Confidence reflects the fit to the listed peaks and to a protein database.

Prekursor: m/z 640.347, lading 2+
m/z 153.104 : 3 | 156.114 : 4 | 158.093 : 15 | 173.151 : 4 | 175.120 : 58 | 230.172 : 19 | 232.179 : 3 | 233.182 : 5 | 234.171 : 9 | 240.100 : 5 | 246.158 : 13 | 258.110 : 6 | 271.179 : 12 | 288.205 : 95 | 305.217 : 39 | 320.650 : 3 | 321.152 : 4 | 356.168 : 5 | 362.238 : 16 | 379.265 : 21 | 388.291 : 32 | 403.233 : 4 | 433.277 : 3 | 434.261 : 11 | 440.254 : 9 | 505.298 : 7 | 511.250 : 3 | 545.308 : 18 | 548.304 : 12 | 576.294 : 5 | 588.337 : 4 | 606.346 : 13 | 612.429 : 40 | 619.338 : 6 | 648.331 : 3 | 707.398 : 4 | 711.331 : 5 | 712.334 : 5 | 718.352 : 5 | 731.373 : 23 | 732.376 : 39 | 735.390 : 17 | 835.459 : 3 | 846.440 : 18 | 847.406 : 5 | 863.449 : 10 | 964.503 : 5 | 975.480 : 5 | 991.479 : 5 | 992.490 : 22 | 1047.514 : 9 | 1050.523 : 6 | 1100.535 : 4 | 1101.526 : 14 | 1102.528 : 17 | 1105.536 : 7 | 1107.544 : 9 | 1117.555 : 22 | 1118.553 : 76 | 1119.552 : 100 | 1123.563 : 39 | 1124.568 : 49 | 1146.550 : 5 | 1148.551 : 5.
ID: (tmtpro)-EATEQEIR (99%)
Chemical formula: C47[13C]7H91N13[15N]2O20 | Intensity explained: 34% | Cleavages seen: 7 of 7
Peak labels: {"158.093": "y1-NH3", "175.120": "y1", "271.179": "y2-NH3", "288.205": "y2", "305.217": "whole tag", "434.261": "b1", "505.298": "b2", "545.308": "y4", "588.337": "b3-H2O", "606.346": "b3", "707.398": "a4", "735.390": "b4", "835.459": "a5", "846.440": "y7", "863.449": "b5", "964.503": "a6", "992.490": "b6"}
Likely co-fragmented peptide: (tmtpro)-GADAQEDLR [z=2] - y3 403.233, b2 433.277, b3 548.304, b4 619.338, y6 731.373

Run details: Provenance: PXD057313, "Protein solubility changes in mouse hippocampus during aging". The sample material stems from Mus musculus. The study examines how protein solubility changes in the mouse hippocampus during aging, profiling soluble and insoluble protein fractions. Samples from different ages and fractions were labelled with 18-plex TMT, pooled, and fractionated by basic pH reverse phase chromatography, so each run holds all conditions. Hippocampal tissue fractions run on short gels, in-gel trypsin digestion, TMT18-plex labelling, pooled, basic pH RP fractionation, nano C18 90 min gradient LC-MS/MS on Orbitrap Exploris 480, data-dependent HCD. The sample: run type: fraction series; material: hippocampus; fraction: 7. The proteins underwent trypsin digestion. How were the spectra acquired? On Orbitrap Exploris 480, using HCD.